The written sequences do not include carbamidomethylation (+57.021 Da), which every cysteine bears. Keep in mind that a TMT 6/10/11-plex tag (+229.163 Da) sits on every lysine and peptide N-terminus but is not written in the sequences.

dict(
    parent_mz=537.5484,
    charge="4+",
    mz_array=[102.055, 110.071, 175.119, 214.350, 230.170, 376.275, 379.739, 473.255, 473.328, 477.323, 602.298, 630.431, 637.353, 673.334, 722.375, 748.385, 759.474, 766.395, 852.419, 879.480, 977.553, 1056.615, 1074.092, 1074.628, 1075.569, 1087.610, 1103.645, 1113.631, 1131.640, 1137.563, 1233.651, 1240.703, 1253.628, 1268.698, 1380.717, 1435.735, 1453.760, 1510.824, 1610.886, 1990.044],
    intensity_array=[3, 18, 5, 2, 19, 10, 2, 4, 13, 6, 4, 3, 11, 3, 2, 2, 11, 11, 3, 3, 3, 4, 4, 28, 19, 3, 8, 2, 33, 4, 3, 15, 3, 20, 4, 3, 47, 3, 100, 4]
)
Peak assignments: 376.275 [y1 +K], 477.323 [y2 +T], 637.353 [y3 +C], 766.395 [y4 +E], 879.480 [y5 +L], 473.255 [b2 +NE], 602.298 [b3 +E], 673.334 [b4 +A], 1131.640 [b6 +TK], 1268.698 [b7 +H], 1510.824 [b9 +LE], 748.385 [y4-H2O], 1113.631 [b6-H2O], 1103.645 [a6], 1240.703 [a7], 1074.092 [parent²⁺], 102.055 [imm(E)], 110.071 [imm(H)], 230.170 [intact tag]
Match: NEEATKHLECTK
How sure: 99%
Modified residues: only the fixed ones | Formula: C83[13C]12H158N21[15N]3O29S | Monoisotopic mass: 2146.1661 Da | Backbone bonds with an ion: 9 of 11 | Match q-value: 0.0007 | Organism: Homo sapiens | Observed mass: 2146.164 Da | Residues whose order the peaks leave open: N1-E2, T5-K6

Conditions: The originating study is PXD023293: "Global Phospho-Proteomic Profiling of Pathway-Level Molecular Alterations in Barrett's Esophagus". The specimen is from Homo sapiens. Sample conditions: material: esophageal biopsy; multiplexed: Barrett's esophagus, paired adjacent normal and non-Barrett's control biopsies. Enzyme: trypsin. Instrument = Q Exactive HF-X. Fragments with a clear isotope pattern were recalculated as singly charged ions.